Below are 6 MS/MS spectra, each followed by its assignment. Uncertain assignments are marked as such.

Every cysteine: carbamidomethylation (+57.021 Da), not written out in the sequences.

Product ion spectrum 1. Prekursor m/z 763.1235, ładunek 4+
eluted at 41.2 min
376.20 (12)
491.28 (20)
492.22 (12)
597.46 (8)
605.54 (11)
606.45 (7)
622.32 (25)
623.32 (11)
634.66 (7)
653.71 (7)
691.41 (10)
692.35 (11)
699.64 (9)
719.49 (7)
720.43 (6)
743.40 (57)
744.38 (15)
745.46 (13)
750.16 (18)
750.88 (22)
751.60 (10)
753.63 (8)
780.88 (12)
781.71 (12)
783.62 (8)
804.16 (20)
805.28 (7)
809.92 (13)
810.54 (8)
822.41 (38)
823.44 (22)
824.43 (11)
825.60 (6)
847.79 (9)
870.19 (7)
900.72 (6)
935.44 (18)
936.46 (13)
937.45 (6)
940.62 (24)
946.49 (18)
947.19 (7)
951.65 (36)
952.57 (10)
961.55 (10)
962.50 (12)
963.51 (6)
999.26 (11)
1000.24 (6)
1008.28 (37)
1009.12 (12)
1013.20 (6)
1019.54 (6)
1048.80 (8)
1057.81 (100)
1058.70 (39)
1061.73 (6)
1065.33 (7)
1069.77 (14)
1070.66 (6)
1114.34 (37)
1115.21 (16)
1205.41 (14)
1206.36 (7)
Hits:
- VLYDAEISQIHQ(+0.98)SVTDTNVILSMDNSR	55%
- VLYDAEISQ(+0.98)IHQSVTDTNVILSMDNSR	20%
- VLYDAEISQIHQSVTDTN(+0.98)VILSMDNSR	10%
The peaks do not settle the modification site.
Measured neutral mass: 3048.465 Da
Peak identities, assuming the first:
376.20 y3+ or b3+
491.28 y4+ or b4+
622.32 y5+
623.32 y5+ 13C
691.41 b6+
743.40 b13++
822.41 y7+
823.44 y7+ 13C
935.44 y8+
936.46 y8+ 13C
946.49 y25+++
951.65 b17++
1008.28 b18++
1019.54 b9+
1057.81 b19++
1114.34 b20++

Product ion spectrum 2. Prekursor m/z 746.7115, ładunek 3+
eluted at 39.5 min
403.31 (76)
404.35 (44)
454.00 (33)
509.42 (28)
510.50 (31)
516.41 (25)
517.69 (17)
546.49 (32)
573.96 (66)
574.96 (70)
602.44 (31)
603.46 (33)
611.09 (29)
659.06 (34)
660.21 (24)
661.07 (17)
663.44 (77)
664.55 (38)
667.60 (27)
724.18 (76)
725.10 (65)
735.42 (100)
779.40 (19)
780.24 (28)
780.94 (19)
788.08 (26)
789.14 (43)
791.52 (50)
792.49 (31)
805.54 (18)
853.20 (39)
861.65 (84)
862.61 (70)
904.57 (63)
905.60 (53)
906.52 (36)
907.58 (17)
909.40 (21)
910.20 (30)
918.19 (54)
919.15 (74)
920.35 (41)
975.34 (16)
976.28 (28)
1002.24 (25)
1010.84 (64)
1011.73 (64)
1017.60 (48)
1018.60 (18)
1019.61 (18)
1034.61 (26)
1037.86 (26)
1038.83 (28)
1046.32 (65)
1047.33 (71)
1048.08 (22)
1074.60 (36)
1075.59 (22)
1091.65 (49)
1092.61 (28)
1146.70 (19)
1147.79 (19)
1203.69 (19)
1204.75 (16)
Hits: no confident match
Measured neutral mass: 2237.113 Da

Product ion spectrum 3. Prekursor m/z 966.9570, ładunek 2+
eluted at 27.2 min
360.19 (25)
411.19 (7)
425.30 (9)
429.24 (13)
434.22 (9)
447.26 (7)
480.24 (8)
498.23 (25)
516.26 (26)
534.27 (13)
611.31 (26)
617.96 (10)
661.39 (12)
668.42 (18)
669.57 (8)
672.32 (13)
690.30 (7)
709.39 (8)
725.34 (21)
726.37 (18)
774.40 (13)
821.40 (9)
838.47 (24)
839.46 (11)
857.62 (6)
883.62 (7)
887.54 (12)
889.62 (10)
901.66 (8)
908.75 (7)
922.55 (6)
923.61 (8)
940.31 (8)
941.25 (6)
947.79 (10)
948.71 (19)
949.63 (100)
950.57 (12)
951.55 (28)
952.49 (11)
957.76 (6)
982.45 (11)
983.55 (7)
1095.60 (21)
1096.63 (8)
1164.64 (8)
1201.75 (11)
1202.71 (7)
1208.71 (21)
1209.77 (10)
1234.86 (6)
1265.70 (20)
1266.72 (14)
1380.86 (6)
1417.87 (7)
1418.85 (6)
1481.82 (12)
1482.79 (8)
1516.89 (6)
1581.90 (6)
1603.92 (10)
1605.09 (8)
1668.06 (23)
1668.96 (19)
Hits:
- HQSVTDTNVILSM(+15.99)DNSR	99%
Molecular formula: C77H129N25O31S; Precursor mass error: -0.6 ppm; Intensity explained: 35%; Measured neutral mass: 1931.899 Da; Specificity: one end was not made by the enzyme
Peak identities:
434.22 b4-H2O+
668.42 b6+
669.57 b6+ 13C
725.34 y6+
821.40 y7-NH3+
838.47 y7+
839.46 y7+ 13C
883.62 b8+
889.62 y16-H2O++
951.55 y8+
952.49 y8+ 13C
982.45 b9+
983.55 b9+ 13C
1095.60 b10+
1096.63 b10+ 13C
1164.64 y10+
1208.71 b11+
1209.77 b11+ 13C
1265.70 y11+
1266.72 y11+ 13C
1380.86 y12+
1481.82 y13+
1482.79 y13+ 13C

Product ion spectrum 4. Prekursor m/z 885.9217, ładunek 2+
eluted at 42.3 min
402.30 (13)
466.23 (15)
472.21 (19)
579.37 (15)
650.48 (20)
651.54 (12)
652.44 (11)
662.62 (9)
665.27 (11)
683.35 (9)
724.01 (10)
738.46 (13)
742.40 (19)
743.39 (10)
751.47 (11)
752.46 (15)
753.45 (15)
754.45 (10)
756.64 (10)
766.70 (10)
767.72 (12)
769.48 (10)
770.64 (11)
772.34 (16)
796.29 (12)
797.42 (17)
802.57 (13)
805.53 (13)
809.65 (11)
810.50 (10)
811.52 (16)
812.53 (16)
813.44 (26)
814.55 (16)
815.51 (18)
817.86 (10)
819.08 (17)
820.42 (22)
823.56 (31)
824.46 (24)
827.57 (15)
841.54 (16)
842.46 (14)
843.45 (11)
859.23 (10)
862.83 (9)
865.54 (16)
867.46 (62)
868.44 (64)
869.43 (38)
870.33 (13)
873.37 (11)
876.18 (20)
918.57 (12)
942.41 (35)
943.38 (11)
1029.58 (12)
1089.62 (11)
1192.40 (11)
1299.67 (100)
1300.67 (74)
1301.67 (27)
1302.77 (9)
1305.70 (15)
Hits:
- NN(+0.98)LEPLFEAYLGSM(+15.99)R	65%
- N(+0.98)NLEPLFEAYLGSM(+15.99)R	30%
The peaks do not settle the modification site.
Measured neutral mass: 1769.829 Da
Peak identities, assuming the first:
466.23 y4+
472.21 b4+
579.37 y5+
650.48 y11++
665.27 b6-NH3+
742.40 y6+
743.39 y6+ 13C
813.44 y7+
814.55 y7+ 13C
942.41 y8+
943.38 y8+ 13C
1029.58 b9+
1089.62 y9+
1299.67 y11+
1300.67 y11+ 13C
1305.70 b11+

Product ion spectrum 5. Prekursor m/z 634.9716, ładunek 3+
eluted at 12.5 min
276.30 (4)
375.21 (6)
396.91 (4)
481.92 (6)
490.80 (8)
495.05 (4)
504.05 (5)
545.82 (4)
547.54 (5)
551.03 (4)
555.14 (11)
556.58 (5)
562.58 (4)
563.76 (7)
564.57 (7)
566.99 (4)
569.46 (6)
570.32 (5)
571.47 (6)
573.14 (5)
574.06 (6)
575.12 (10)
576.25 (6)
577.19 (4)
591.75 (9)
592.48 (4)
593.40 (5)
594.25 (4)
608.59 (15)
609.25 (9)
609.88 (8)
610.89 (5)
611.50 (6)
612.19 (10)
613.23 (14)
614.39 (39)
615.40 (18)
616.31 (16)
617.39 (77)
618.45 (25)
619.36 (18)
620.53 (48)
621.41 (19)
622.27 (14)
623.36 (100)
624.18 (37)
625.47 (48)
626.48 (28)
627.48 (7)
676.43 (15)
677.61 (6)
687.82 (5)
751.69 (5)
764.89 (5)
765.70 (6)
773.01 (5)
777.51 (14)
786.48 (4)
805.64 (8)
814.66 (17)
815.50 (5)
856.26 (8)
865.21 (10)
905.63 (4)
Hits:
- HSQSGQGQSTQTGSR(+0.98)VTR	90%
Molecular formula: C73H123N29O31; Precursor mass error: -0.5 ppm; Intensity explained: 22%; Measured neutral mass: 1901.893 Da
Peak identities:
276.30 y2+
375.21 y3+
490.80 b10-H2O++
547.54 y10++
611.50 y11++
614.39 b12++
625.47 b6+
676.43 y6+
677.61 y6+ 13C
777.51 y7+
814.66 b16++
865.21 b17++
905.63 y8+

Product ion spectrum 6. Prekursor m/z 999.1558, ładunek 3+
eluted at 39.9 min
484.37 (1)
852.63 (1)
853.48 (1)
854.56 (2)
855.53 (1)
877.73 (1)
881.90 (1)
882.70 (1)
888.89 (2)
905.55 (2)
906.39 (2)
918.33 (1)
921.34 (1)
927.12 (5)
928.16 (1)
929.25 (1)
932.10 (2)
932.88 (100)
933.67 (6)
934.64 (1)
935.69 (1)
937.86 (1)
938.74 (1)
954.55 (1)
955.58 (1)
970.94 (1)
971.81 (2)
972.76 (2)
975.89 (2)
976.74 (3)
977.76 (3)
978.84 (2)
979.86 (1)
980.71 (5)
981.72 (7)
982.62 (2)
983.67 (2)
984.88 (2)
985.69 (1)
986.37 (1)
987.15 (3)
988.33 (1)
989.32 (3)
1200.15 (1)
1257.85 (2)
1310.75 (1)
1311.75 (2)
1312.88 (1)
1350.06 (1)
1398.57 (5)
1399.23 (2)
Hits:
- LEQYTN(+0.98)IDTSSEDPGNTESGILELKLK	25%
- LEQYTNIDTSSEDPGN(+0.98)TESGILELKLK	25%
- LEQ(+0.98)YTNIDTSSEDPGNTESGILELKLK	5%
Measured neutral mass: 2994.446 Da
Peak identities, assuming the first:
989.32 b18-H2O++

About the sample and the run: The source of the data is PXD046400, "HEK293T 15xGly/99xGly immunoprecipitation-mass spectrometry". Sampled organism(s): Homo sapiens. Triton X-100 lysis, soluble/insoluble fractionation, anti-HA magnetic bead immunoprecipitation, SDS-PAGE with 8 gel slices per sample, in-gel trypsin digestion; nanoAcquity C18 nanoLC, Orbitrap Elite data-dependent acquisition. Sample details: strain: HEK293T; material: cells; extract: anti-HA immunoprecipitate. Proteins were cut into peptides with trypsin. Recorded with CID fragmentation (instrument: LTQ Orbitrap Elite). Low-resolution MS/MS; allow 0.5 m/z on fragment masses.